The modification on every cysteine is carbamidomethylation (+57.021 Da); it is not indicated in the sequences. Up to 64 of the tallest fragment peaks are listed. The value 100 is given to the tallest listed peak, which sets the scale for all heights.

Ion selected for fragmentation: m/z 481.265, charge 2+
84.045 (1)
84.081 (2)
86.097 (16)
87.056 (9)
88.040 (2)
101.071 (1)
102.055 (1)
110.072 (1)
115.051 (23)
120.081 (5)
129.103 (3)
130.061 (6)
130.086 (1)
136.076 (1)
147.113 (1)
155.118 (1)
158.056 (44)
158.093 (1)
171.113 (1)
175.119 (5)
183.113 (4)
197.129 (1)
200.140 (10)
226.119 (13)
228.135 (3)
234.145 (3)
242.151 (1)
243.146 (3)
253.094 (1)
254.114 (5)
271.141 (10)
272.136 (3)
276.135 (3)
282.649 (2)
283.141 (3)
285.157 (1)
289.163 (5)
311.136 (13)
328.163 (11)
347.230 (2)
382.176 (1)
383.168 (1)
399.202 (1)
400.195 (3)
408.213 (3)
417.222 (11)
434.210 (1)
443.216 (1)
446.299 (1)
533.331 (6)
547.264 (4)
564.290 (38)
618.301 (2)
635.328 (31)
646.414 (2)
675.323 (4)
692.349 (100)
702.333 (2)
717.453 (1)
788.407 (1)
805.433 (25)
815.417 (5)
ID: [Acetyl]-EILFQNR [90%]
Modified residues: acetylation on the N-terminus; Theoretical neutral mass: 960.5029 Da; Bond coverage: 4 of 6; Order not shown by the fragments: E1-L3
Identified fragments: 84.05 = imm E-H2O; 86.10 = imm L/I; 87.06 = imm N; 101.07 = imm Q; 102.06 = imm E; 120.08 = imm F; 158.09 = y1-NH3; 175.12 = y1; 272.14 = y2-NH3; 282.65 = y4++; 289.16 = y2; 400.20 = y3-NH3; 417.22 = y3; 547.26 = y4-NH3; 564.29 = y4

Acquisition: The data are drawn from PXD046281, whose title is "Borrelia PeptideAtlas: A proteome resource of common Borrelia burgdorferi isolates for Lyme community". Sample origin: Borreliella burgdorferi. Recorded for this sample: run type: fraction series; strain: B31-5A4; extract: total proteome, high pH reversed-phase fractionation; fraction: fraction 14.